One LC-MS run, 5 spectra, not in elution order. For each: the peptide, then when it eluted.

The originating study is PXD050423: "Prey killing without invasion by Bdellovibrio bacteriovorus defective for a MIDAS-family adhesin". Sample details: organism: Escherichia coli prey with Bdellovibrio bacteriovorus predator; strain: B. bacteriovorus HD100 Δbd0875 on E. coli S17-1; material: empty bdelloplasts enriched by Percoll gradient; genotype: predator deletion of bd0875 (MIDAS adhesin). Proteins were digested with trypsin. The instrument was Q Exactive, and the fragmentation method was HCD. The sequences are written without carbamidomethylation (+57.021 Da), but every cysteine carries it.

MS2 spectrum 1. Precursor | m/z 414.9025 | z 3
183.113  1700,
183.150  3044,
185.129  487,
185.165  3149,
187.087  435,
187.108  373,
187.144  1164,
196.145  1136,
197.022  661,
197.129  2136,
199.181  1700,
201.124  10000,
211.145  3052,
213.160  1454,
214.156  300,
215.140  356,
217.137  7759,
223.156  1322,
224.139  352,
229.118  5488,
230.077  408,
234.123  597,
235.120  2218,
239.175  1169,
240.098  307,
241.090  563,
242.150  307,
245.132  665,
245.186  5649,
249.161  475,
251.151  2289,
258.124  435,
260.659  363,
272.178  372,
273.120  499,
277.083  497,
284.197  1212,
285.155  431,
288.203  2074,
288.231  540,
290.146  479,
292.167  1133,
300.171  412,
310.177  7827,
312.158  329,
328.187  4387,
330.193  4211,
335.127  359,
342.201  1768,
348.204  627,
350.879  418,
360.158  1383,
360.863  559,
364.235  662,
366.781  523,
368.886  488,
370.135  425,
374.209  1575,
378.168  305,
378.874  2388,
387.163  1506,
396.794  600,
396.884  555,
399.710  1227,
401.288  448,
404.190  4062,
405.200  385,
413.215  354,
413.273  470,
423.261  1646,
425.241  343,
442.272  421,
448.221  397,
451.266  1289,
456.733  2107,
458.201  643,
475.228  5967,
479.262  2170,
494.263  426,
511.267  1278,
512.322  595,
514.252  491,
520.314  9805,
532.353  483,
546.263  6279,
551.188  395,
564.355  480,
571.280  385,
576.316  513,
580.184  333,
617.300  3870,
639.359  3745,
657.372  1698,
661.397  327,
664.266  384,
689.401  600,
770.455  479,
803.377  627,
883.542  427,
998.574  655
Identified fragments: 217.14 is a2 | 245.13 is b2 | 260.66 is y4 2+ | 292.17 is y2-H2O | 310.18 is y2 | 342.20 is int LDL | 348.20 is int LHP | 360.16 is b3 | 364.24 is int LLH | 374.21 is int PIY | 423.26 is y3 | 442.27 is y7 2+ | 479.26 is int DLLH | 511.27 is int HPIY | 520.31 is y4 | 657.37 is y5 | 770.46 is y6 | 883.54 is y7 | 998.57 is y8
Candidate sequences:
  MLDLLHPIYK (confidence 99%)
tR = 54.6 min

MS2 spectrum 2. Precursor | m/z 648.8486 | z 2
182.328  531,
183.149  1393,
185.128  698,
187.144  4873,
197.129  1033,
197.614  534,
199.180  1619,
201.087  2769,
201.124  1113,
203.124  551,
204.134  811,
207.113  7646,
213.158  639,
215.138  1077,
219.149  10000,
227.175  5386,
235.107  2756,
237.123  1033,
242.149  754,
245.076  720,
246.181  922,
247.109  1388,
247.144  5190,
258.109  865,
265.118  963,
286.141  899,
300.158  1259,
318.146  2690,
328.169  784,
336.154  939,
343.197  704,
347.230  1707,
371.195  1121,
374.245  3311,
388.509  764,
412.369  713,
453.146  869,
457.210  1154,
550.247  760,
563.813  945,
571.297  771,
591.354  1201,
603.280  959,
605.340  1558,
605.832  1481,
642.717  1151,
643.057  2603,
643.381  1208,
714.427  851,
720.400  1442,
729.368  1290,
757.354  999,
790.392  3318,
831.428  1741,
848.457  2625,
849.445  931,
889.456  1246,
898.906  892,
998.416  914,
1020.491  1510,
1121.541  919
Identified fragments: 207.11 is a2 | 235.11 is b2 | 246.18 is y2 | 318.15 is b3-H2O | 336.15 is b3 | 343.20 is int TLQ | 347.23 is y3 | 371.20 is int LQE | 591.35 is y5 | 720.40 is y6 | 831.43 is y7-NH3 | 848.46 is y7
Candidate sequences:
  AYTLQEMLTVK (confidence 99%)
tR = 65.1 min

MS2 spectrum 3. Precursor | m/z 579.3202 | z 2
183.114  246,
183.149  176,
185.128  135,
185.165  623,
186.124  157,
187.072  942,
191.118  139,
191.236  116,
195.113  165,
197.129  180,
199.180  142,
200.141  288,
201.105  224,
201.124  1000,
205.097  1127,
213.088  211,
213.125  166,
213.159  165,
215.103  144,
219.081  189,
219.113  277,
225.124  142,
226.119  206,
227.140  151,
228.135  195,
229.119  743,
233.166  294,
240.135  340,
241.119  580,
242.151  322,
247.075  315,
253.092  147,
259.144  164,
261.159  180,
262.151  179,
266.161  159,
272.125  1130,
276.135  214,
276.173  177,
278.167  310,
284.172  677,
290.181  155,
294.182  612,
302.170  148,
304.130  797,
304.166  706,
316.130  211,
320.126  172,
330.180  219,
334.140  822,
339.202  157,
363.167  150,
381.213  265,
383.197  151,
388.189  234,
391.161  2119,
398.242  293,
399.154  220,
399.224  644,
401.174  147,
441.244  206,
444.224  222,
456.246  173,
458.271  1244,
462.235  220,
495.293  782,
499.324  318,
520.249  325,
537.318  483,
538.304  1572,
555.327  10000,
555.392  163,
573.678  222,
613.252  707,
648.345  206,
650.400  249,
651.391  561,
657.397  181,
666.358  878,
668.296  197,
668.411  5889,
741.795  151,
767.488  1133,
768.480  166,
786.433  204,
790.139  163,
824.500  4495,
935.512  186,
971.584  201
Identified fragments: 185.17 is int VL-CO | 187.07 is b2 | 191.12 is int AF-CO | 195.11 is int PP | 197.13 is int PV | 205.10 is int FG | 213.16 is int VL | 219.11 is int AF | 262.15 is y2 | 276.14 is int AFG | 278.17 is y5 2+ | 294.18 is int PPV | 304.17 is int FGV | 316.13 is b3-H2O | 334.14 is b3 | 363.17 is a4 | 381.21 is int PPVS | 391.16 is b4 | 441.24 is y4-NH3 | 458.27 is y4 | 537.32 is y5-H2O | 538.30 is y5-NH3 | 555.33 is y5 | 650.40 is y6-H2O | 668.41 is y6 | 824.50 is y8
Candidate sequences:
  DAFGVLPPVSR (confidence 99%)
tR = 54.6 min

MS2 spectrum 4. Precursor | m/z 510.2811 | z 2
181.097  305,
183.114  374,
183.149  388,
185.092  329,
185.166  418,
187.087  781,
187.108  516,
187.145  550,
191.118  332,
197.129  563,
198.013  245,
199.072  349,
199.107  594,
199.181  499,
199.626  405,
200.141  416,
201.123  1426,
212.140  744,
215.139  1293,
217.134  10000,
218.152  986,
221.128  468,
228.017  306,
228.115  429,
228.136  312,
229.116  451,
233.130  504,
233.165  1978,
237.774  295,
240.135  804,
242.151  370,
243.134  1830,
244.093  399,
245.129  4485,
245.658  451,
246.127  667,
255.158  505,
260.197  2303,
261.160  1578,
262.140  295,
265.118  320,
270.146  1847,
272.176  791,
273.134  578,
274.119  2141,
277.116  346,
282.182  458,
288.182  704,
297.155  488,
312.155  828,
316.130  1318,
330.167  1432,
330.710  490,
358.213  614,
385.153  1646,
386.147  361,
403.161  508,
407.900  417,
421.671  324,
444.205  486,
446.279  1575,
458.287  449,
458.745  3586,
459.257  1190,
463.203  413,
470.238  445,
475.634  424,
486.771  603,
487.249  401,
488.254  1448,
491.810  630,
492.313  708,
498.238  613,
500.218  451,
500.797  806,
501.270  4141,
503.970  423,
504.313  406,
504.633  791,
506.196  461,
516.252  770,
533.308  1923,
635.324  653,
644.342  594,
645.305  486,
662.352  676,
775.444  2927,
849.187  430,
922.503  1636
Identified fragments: 217.13 is a2 | 245.13 is b2 | 260.20 is y2 | 312.16 is int LES-H2O | 330.17 is int LES | 358.21 is b3 | 385.15 is int ESW-H2O | 403.16 is int ESW | 446.28 is y3 | 533.31 is y4 | 644.34 is y5-H2O | 662.35 is y5 | 775.44 is y6 | 922.50 is y7
Candidate sequences:
  PFLESWIK (confidence 99%)
tR = 66.2 min

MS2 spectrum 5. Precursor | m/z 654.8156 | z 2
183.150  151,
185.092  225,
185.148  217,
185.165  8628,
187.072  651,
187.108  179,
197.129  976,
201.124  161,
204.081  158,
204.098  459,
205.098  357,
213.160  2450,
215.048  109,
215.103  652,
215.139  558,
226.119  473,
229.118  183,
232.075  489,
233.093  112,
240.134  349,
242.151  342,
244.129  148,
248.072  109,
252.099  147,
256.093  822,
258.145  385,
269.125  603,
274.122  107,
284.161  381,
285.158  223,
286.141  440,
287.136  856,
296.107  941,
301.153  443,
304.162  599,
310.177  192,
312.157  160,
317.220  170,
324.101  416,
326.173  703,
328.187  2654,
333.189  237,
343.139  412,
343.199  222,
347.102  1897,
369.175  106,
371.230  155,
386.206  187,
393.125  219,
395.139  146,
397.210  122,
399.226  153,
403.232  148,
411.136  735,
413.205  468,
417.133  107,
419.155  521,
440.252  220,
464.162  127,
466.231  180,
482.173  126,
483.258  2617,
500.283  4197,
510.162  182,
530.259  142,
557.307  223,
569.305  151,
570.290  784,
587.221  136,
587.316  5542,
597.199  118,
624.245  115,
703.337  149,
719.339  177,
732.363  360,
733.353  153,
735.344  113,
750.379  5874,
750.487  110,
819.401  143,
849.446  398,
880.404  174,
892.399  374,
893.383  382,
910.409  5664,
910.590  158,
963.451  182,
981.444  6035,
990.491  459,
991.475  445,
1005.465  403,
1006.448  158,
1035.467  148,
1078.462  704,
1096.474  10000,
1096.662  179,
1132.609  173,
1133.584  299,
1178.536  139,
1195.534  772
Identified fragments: 185.09 is int SP | 185.17 is a2 | 187.07 is int DA | 187.11 is int VD-CO | 197.13 is int PV | 201.12 is int VE-CO | 204.08 is int AC-CO | 213.16 is b2 | 215.10 is int VD | 229.12 is int VE | 232.08 is int AC | 284.16 is int SPV | 285.16 is y5-H2O 2+ | 286.14 is int VDA | 287.14 is y2-NH3 | 296.11 is int CY-CO | 304.16 is y2 | 310.18 is b3-H2O | 324.10 is int CY | 326.17 is int PVE | 328.19 is b3 | 347.10 is int DAC | 371.23 is a4 | 386.21 is y3-NH3 | 393.13 is int CYS-H2O | 395.14 is int ACY | 399.23 is b4 | 403.23 is y3 | 411.14 is int CYS | 413.21 is int SPVE | 482.17 is int ACYS | 483.26 is y4-NH3 | 500.28 is y4 | 510.16 is int DACY | 569.31 is y5-H2O | 570.29 is y5-NH3 | 587.32 is y5 | 732.36 is y6-H2O | 733.35 is y6-NH3 | 750.38 is y6 | 892.40 is y7-H2O | 893.38 is y7-NH3 | 910.41 is y7 | 981.44 is y8 | 1005.47 is b9 | 1078.46 is y9-H2O | 1096.47 is y9 | 1195.53 is y10
Candidate sequences:
  LVDACYSPVER (confidence 99%)
tR = 21.6 min